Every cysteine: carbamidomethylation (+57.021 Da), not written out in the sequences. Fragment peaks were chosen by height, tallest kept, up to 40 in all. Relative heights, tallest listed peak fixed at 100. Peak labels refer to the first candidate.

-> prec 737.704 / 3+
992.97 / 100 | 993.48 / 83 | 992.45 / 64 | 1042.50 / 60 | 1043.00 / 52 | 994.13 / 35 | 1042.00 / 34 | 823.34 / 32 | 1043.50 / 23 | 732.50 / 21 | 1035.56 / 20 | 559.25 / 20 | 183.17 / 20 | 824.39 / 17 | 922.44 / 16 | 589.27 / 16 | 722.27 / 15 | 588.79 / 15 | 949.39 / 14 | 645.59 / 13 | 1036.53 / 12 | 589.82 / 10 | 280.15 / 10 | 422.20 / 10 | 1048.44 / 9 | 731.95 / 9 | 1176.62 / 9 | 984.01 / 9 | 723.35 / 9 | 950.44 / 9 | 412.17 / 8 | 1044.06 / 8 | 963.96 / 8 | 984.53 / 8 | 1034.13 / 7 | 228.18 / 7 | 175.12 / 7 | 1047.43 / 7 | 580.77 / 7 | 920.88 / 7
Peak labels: y16++ 992.45, y17++ 1042.50, y6 823.34, y8 1035.56, y4 559.25, y6 iso1 824.39, y7 922.44, b10++ 589.27, y5 722.27, b11++ 645.59, y8 iso1 1036.53, y4++ 280.15, y3 422.20, precursor-H2O+++ 731.95, b10 1176.62, y5 iso1 723.35, y6++ 412.17, y15++ 963.96, b2 228.18, y1 175.12, b10-NH3++ 580.77, y14++ 920.88
Match: KVGSQYRLEDIVTYHCSR (confidence 99%)
Mods: only the fixed ones; Calculated monoisotopic mass: 2210.0902 Da; Explained intensity: 45%; Bond coverage: 11 of 17; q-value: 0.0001; Order taken from the database: Q5-D10, C16-S17

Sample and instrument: Sample species: Mus musculus. Proteolysis: trypsin. The fragment scans are low resolution (about ±0.5 m/z).